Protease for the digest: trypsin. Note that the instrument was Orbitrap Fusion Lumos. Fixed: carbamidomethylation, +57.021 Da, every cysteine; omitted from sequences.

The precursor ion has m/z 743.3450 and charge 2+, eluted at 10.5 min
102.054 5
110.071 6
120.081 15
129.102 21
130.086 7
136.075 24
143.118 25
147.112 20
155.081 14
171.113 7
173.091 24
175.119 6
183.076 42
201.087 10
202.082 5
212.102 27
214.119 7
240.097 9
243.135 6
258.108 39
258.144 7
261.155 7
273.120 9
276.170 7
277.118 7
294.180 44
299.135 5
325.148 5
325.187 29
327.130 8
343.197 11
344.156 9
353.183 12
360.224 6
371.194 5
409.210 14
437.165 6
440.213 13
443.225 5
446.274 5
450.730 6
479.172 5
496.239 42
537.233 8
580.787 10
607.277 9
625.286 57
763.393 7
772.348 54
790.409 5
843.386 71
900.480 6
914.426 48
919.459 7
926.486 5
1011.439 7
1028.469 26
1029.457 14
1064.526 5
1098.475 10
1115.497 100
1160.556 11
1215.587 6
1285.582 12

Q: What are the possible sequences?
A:
- EAGLSNAAFESDFK: firm, 99%

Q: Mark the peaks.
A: 102.05: a1, 120.08: immonium F, 129.10: y1-H2O, 130.09: y1-NH3, 143.12: internal GL-CO, 147.11: y1, 171.11: internal GL, 173.09: a2, 183.08: b2-H2O, 201.09: b2, 202.08: internal SN, 240.10: b3-H2O, 258.11: b3, 258.14: internal GLS, 273.12: internal SNA, 276.17: y2-H2O, 277.12: internal FE, 294.18: y2, 343.20: a4, 344.16: internal SNAA, 353.18: b4-H2O, 371.19: b4, 409.21: y3, 440.21: b5-H2O, 496.24: y4, 607.28: y5-H2O, 625.29: y5, 772.35: y6, 843.39: y7, 914.43: y8, 1011.44: y9-NH3, 1028.47: y9, 1098.48: y10-NH3, 1115.50: y10

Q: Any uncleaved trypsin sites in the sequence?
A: It has none.

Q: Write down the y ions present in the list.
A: y1, y2, y3, y4, y5, y6, y7, y8, y9 and y10.